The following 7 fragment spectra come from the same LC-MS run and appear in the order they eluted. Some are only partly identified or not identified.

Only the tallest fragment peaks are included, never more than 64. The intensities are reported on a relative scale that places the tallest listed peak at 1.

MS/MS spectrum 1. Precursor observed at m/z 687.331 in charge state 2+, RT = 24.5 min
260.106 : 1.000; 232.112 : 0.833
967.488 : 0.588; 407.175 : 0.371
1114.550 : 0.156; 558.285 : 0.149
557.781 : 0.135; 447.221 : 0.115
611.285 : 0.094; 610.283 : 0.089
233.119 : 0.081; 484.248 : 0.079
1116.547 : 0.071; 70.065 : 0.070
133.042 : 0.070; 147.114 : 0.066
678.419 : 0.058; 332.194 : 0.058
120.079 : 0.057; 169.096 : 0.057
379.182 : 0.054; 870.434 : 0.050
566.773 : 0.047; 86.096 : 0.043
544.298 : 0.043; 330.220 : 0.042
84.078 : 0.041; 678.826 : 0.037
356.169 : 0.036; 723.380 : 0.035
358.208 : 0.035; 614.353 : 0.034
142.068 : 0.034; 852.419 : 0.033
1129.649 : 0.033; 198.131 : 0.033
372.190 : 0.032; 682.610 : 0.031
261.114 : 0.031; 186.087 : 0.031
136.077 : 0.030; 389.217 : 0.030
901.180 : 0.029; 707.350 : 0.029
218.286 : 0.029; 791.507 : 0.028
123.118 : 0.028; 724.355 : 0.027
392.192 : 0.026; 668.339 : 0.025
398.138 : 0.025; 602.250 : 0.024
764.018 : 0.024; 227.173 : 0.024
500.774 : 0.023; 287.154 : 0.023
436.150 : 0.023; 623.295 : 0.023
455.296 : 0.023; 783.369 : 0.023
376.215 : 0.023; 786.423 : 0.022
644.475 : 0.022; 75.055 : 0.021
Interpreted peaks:
147.11  y(1)
332.19  y(3)
447.22  y(4)
610.28  y(5)
870.43  y(7)
967.49  y(8)
484.25  y(8)++
1114.55  y(9)
557.78  y(9)++
260.11  b(2)
407.18  b(3)
133.04  a(1)
232.11  a(2)
379.18  a(3)
678.83  p-NH3++
186.09  internal GQ
70.07  imm P
86.10  imm L/I
120.08  imm F
136.08  imm Y
558.29  y(9)++ isotope
Assignment: C(cam)VFPFIYN(deam)GQK (secure)
Share of listed intensity explained: 73% | Order not shown by the fragments: C1-V2, F5-I6, G9-Q10

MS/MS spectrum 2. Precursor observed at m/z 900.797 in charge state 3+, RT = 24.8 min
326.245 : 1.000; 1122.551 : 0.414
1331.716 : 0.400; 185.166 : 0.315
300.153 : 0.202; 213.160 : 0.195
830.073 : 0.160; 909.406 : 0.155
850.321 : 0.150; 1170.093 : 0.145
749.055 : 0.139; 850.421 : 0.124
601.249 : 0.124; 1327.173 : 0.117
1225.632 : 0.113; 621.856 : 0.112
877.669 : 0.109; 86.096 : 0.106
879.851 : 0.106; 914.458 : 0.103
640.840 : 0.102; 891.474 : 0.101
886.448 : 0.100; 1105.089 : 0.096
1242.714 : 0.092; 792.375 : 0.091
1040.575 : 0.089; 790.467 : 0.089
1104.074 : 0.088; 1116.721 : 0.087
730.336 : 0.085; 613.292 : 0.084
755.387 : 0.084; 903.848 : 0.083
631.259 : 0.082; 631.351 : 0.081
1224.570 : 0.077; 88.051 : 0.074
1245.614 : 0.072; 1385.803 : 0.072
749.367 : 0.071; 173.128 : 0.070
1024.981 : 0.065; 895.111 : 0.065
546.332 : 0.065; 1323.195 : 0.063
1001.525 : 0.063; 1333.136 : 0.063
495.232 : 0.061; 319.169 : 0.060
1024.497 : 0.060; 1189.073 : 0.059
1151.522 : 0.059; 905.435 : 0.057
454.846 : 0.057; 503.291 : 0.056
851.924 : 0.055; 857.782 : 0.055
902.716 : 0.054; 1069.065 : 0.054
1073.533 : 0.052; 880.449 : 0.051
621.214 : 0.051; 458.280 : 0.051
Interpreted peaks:
319.17  y(3)
631.35  y(6)
1001.53  y(9)
1242.71  y(11)
621.86  y(11)++
905.44  y(16)++
1024.50  y(18)++
1122.55  y(20)++
830.07  y(22)+++
213.16  b(2)
326.25  b(3)
790.47  b(7)
850.42  b(15)++
914.46  b(16)++
185.17  a(2)
895.11  p-NH3+++
300.15  internal ADI
86.10  imm L/I
Assignment: IVLMPVHTDADIDKIQLEIQAGSR plus a potassium ion in place of a proton (+37.956 Da), site not determined (uncertain)

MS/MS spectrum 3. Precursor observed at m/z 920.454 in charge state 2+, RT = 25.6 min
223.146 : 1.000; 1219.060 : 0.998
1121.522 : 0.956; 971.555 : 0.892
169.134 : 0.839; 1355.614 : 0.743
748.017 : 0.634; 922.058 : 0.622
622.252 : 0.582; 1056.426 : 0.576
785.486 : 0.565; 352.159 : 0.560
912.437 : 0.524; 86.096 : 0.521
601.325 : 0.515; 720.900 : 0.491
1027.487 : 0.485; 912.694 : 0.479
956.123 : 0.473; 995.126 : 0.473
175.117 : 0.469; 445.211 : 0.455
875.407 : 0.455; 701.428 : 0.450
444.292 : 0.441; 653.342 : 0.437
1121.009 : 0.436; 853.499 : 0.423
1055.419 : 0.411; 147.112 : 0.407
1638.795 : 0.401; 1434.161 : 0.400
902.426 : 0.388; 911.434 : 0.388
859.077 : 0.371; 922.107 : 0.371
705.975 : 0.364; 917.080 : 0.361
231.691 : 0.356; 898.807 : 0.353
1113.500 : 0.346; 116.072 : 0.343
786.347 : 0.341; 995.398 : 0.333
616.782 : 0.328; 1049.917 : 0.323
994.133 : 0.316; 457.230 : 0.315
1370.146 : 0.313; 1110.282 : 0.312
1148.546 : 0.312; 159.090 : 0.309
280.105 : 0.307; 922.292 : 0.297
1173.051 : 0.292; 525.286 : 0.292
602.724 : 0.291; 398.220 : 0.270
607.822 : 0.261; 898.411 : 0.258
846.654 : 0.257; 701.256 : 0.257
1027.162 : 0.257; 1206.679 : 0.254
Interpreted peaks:
175.12  y(1)
444.29  y(4)
785.49  y(7)
1055.42  b(11)
86.10  imm L/I
Assignment: LMANSAGSVADLVEVGIR with a potassium ion in place of a proton (+37.956 Da) (unlocalised) (outside chance)

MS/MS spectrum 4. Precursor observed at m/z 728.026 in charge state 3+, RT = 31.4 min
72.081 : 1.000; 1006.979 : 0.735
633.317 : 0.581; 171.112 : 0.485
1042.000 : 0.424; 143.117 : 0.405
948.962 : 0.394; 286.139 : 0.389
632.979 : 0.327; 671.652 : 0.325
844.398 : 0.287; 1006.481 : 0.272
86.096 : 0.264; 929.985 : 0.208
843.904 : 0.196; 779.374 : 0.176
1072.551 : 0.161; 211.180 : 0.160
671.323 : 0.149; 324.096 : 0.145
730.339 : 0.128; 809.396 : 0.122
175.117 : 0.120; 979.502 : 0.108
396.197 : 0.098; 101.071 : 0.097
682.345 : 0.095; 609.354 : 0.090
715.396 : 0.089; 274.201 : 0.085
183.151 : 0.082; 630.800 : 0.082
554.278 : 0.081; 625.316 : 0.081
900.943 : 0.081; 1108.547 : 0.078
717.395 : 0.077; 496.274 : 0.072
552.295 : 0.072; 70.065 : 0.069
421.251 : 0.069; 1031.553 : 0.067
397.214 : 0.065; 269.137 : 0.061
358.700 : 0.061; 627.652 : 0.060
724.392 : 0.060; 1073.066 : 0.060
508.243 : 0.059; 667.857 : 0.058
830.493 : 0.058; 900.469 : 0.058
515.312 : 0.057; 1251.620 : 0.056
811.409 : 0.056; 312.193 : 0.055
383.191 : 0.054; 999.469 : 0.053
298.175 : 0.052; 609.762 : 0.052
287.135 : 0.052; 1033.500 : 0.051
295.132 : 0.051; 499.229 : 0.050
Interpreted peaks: no ion series assigned
Assignment: not identified

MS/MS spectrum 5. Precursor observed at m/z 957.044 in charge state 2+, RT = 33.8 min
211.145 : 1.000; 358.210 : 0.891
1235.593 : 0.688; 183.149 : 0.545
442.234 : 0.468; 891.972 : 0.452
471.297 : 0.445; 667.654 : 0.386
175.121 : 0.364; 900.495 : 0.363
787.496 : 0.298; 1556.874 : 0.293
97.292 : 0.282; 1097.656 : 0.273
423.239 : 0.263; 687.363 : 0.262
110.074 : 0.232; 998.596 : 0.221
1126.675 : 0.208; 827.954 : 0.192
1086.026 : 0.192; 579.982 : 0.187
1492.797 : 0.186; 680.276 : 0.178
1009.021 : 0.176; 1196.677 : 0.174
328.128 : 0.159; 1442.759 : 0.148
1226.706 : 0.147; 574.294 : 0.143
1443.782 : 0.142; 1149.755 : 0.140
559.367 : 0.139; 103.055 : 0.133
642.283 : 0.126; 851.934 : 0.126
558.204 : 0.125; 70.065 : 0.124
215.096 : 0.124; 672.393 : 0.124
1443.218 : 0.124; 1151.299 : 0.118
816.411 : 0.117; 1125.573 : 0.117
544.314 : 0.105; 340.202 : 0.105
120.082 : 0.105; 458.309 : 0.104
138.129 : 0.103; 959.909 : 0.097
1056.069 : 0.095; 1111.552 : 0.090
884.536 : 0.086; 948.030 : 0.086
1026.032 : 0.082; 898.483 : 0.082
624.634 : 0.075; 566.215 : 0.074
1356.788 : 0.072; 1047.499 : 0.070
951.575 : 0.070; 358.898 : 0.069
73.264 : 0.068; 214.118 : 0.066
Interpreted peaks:
175.12  y(1)
458.31  y(4)
672.39  y(6)
998.60  y(9)
1097.66  y(10)
1226.71  y(11)
1442.76  y(13)
900.50  y(16)++
211.15  b(2)
358.21  b(3)
471.30  b(4)
687.36  b(6)
816.41  b(7)
891.97  y(16)-NH3++
340.20  b(3)-H2O
1111.55  b(10)-NH3
183.15  a(2)
948.03  p-H2O++
214.12  internal VN
70.07  imm P
120.08  imm F
Assignment: LPFLSEEVNVIDVLGLR (favoured)

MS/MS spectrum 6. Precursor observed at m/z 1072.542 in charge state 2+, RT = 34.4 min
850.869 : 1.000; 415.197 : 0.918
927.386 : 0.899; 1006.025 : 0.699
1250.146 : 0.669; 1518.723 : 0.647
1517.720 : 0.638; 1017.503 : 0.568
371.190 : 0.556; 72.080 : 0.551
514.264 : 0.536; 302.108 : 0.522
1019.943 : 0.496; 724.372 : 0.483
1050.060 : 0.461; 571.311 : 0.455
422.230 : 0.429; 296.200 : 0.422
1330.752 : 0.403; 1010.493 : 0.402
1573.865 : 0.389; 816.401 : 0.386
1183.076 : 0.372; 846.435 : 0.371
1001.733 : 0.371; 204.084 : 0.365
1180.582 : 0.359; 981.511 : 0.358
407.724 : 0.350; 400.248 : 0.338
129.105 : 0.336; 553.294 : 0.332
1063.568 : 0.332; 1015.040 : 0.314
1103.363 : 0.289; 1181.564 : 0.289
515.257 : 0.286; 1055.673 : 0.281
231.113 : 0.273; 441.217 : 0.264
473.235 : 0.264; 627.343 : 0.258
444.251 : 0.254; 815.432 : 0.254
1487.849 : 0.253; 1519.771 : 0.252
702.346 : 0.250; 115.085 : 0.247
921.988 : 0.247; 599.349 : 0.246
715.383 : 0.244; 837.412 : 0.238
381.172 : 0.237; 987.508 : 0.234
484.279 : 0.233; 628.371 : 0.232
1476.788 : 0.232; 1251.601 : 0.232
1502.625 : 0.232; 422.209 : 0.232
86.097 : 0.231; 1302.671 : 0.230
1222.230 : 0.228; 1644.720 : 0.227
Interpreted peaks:
1517.72  y(14)
921.99  y(17)++
1015.04  y(18)++
302.11  b(2)
415.20  b(3)
514.26  b(4)
627.34  b(5)
981.51  b(9)
1006.03  y(18)-H2O++
72.08  imm V
86.10  imm L/I
1518.72  y(14) isotope
Assignment: DWLVIPDAAAAYIYEAVNK, carrying a sodium ion in place of a proton (+21.982 Da) at an undetermined site (outside chance)

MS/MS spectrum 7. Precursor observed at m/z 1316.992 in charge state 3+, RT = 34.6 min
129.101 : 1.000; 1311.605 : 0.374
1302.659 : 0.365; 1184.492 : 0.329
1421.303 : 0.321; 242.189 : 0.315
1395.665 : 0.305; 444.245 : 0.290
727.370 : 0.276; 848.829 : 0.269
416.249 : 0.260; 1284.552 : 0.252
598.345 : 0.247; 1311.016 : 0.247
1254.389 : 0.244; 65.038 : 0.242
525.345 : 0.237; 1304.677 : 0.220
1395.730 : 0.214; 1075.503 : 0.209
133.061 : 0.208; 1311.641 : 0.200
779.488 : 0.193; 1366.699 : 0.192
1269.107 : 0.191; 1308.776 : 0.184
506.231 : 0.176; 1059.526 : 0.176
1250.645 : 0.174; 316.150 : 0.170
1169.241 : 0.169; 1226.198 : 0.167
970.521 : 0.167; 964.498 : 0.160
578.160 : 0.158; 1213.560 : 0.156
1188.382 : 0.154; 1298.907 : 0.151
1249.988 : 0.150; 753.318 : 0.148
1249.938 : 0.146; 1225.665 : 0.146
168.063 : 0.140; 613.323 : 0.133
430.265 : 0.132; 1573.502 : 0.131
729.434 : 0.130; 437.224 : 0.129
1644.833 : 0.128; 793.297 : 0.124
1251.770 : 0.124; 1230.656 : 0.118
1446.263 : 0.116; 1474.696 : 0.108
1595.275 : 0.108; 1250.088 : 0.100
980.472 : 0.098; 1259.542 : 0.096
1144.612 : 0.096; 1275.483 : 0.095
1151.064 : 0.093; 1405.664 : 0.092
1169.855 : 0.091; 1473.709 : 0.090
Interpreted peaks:
1059.53  y(9)
1366.70  y(12)
1269.11  y(22)++
316.15  b(3)
444.25  b(4)
1395.67  b(25)++
1595.28  y(28)-H2O++
416.25  a(4)
Assignment: SDLKPSLYVHTVATMGVNTEYFQHAVEIQGEVQTR selected as M+1 (uncertain); alternatively SDLKPSLYVHTVATMGVN(deam)TEYFQHAVEIQGEVQTR (outside chance)

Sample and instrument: Proteins were cut into peptides with trypsin. Fragmentation type: CID.